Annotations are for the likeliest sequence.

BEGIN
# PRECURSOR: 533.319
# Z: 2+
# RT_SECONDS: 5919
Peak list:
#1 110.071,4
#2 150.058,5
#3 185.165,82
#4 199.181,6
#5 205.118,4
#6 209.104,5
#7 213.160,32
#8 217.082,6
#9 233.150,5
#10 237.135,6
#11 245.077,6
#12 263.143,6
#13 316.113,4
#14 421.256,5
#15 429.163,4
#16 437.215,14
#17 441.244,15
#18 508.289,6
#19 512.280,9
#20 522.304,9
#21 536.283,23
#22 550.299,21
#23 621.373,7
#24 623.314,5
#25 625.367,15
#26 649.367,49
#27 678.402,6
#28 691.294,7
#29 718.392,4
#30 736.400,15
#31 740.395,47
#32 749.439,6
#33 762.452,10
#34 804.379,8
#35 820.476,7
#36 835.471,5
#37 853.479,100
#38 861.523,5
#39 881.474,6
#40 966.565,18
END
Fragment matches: 110.071 [imm(H)], 185.165 [a2], 205.118 [y2], 209.104 [internal AH], 213.160 [b2], 237.135 [internal HV], 421.256 [internal LAHV], 437.215 [internal DLAH], 441.244 [y4], 512.280 [y5], 625.367 [y6], 740.395 [y7], 762.452 [b7], 835.471 [y8-18], 853.479 [y8], 861.523 [b8], 966.565 [y9]
Best hit: VLIDLAHVSV (99%)
Modified residues: none
Chemical formula: C49H84N12O14
Calculated mass: 1064.6230 Da
Share of listed intensity explained: 63%
Precursor neutral mass: 1064.623 Da

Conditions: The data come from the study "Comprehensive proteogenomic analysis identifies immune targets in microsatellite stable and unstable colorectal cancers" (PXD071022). In terms of species, the sample is from Homo sapiens. Digestion protocol: none (no protease). For these measurements the instrument was Orbitrap Ascend.